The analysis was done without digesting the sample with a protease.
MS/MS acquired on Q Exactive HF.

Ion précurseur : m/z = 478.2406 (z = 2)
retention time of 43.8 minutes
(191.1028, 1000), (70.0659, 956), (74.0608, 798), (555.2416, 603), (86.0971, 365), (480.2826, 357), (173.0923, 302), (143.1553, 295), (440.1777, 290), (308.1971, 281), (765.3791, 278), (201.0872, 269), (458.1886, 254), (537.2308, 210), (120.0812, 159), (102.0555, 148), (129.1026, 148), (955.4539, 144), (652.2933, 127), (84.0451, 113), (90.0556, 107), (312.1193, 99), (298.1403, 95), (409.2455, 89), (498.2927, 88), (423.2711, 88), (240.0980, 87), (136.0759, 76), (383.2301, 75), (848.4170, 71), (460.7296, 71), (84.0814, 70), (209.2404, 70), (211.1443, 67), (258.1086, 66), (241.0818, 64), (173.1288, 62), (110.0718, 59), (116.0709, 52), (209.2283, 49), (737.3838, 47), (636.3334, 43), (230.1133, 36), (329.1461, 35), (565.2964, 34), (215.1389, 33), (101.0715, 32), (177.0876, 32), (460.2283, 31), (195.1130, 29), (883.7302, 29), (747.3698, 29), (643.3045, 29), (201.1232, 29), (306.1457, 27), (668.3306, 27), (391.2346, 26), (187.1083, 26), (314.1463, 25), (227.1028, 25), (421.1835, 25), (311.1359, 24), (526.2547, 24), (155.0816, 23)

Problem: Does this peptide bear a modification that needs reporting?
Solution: Negative.

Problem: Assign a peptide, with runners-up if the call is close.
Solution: QEAEPPLTA, 99%

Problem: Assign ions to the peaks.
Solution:
y1	90.0556
y2	191.1028
y5	498.2927
b2	258.1086
b3	329.1461
b4	458.1886
b5	555.2416
b6	652.2933
b7	765.3791
y2-18	173.0923
y4-18	383.2301
y5-18	480.2826
b2-18	240.0980
b2-17	241.0818
b3-18	311.1359
b3-17	312.1193
b4-18	440.1777
b5-18	537.2308
b7-18	747.3698
b8-18	848.4170
a1	101.0715
a2	230.1133
a7	737.3838
internal PP	195.1130
internal EA	201.0872
internal PL	211.1443
internal LT	215.1389
internal EP	227.1028
internal AEP	298.1403
internal PPL	308.1971
internal PPLT	409.2455
imm. P	70.0659
imm. T	74.0608
imm. E-18	84.0451
imm. L/I	86.0971
imm. E	102.0555